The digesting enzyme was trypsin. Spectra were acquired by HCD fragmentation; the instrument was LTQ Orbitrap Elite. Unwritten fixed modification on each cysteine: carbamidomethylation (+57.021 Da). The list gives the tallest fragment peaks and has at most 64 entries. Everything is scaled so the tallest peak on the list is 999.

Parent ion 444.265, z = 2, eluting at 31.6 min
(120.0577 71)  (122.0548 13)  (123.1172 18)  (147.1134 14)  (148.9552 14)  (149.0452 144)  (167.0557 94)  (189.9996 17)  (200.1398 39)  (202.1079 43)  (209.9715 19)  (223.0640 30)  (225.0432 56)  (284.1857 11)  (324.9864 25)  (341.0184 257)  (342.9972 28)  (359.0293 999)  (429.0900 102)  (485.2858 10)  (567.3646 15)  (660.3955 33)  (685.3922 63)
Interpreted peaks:
- 147.1134: y(1) +K
- 660.3955: y(6)
- 200.1398: a(2)
ID: NITLDIAK
P(correct): 90%
Formula: C39H70N10O13 | Theoretical neutral mass: 886.5124 Da | Bond coverage: 2 of 7 | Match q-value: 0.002